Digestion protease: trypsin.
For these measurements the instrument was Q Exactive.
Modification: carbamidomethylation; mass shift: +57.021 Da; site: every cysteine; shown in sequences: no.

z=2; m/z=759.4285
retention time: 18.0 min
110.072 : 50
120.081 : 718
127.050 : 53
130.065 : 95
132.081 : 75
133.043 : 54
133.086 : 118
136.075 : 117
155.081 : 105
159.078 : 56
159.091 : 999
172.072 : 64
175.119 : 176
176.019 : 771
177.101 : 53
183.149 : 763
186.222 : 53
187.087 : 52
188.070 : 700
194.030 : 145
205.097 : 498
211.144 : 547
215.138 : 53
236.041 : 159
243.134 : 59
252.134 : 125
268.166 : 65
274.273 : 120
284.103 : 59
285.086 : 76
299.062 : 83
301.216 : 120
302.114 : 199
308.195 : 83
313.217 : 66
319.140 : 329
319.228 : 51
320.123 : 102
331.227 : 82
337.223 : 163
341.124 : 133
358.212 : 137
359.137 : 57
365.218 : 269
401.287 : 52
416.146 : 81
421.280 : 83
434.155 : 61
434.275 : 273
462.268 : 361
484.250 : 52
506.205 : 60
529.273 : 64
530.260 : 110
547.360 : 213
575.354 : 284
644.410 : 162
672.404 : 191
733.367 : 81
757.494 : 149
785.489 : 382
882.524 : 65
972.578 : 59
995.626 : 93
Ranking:
  LPPGPIPIPIFGNW	0.99
Mods: none | Calculated monoisotopic mass: 1516.8442 Da | Explained intensity: 65% | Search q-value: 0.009 | Neutral mass: 1516.842 Da | Peptide ends: one end was not made by the enzyme | Order not fixed by the main ion series: L1-P2, P9-I10, F11-G12
Peaks accounted for:
110.072 : 50 none
120.081 : 718 imm F
127.050 : 53 none
130.065 : 95 none
132.081 : 75 none
133.043 : 54 none
133.086 : 118 none
136.075 : 117 none
155.081 : 105 int PG
159.078 : 56 none
159.091 : 999 imm W
172.072 : 64 int GN
175.119 : 176 none
176.019 : 771 none
177.101 : 53 none
183.149 : 763 a2
186.222 : 53 none
187.087 : 52 y1-H2O
188.070 : 700 none
194.030 : 145 none
205.097 : 498 y1
211.144 : 547 b2
215.138 : 53 none
236.041 : 159 none
243.134 : 59 none
252.134 : 125 int PPG
268.166 : 65 int GPI
274.273 : 120 none
284.103 : 59 none
285.086 : 76 none
299.062 : 83 none
301.216 : 120 none
302.114 : 199 y2-NH3
308.195 : 83 b3
313.217 : 66 none
319.140 : 329 y2
319.228 : 51 none
320.123 : 102 none
331.227 : 82 none
337.223 : 163 a4
341.124 : 133 none
358.212 : 137 int PIF
359.137 : 57 y3-NH3
365.218 : 269 b4
401.287 : 52 none
416.146 : 81 none
421.280 : 83 int PIPI
434.155 : 61 none
434.275 : 273 a5
462.268 : 361 b5
484.250 : 52 none
506.205 : 60 y4-NH3
529.273 : 64 int PIFGN
530.260 : 110 none
547.360 : 213 a6
575.354 : 284 b6
644.410 : 162 a7
672.404 : 191 b7
733.367 : 81 y6
757.494 : 149 a8
785.489 : 382 b8
882.524 : 65 none
972.578 : 59 none
995.626 : 93 b10